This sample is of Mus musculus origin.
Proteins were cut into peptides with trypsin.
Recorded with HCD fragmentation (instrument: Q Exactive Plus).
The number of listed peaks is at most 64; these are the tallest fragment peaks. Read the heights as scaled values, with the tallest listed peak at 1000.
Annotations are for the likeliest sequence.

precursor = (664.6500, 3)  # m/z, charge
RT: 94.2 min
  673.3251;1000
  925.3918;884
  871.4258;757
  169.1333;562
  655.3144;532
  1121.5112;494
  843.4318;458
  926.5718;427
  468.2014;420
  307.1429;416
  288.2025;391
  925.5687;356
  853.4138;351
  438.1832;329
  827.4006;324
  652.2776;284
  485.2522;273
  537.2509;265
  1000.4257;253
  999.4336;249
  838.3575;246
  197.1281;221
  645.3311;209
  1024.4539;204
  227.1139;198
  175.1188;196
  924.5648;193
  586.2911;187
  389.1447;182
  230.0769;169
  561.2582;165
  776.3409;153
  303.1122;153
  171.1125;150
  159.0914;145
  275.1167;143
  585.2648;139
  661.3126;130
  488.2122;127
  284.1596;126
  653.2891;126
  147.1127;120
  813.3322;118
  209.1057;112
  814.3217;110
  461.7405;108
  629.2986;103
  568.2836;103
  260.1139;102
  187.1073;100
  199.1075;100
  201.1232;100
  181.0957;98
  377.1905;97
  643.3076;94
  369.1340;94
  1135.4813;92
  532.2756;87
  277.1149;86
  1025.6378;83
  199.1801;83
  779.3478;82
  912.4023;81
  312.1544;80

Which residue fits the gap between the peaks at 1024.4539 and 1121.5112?
Peak-to-peak difference 97.0573; matches proline (P), residue mass 97.0528.

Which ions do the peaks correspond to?
147.1127 y1
159.0914 imm. W
169.1333 PV-CO internal
171.1125 PT-CO internal
181.0957 PT-H2O internal
187.1073 VS internal
197.1281 PV internal
199.1075 PT internal
284.1596 PVS internal
307.1429 y2
389.1447 SWD internal
438.1832 y3
488.2122 VSWD internal
537.2509 y4
561.2582 y9^2
568.2836 b5-H2O
585.2648 PVSWD internal
586.2911 b5
645.3311 a6
652.2776 y5
655.3144 b6-H2O
673.3251 b6
838.3575 y6
843.4318 a8
853.4138 b8-H2O
871.4258 b8
925.3918 y7
1024.4539 y8
1121.5112 y9

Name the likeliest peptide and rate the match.
NRVDTSPTPVSWDVMC[+57.0215]K 0.99

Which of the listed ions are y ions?
y1, y2, y3, y4, y5, y6, y7, y8 and y9.

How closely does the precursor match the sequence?
The error is +2.1 ppm relative to the theoretical m/z of 664.6486.